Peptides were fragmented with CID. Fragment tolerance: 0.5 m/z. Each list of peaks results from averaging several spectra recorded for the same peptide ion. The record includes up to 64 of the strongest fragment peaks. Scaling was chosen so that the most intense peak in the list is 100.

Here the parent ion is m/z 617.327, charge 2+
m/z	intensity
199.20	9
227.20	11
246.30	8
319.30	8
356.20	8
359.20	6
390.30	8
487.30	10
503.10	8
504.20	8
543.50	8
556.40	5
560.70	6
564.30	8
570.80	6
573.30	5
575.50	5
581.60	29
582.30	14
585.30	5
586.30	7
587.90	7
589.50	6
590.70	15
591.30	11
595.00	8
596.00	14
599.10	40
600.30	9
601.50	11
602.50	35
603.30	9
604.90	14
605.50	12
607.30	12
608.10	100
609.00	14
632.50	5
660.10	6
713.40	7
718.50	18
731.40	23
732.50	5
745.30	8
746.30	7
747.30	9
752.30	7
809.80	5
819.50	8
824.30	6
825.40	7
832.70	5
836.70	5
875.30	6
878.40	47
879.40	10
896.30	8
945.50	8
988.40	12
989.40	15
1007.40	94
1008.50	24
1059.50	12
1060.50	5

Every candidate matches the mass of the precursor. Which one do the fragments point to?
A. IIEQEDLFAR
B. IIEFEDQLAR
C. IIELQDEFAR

Candidate B. Match counts for b and y ions: 9 for A, 17 for B and 10 for C.

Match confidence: confident
Explained peaks: y3+ (359.20), y4+ (487.30), y5+ (602.50), y6+ (731.40), y7+ (878.40), y8+ (1007.40), y8++ (504.20), b2+ (227.20), b3+ (356.20), b6+ (747.30), b7+ (875.30), b8+ (988.40), b9+ (1059.50), y5-NH3+ (585.30), y6-H2O+ (713.40), y8-H2O+ (989.40), a2+ (199.20), p-H2O++ (608.10), y6+ iso1 (732.50), y7+ iso1 (879.40), y8+ iso1 (1008.50), b9+ iso1 (1060.50)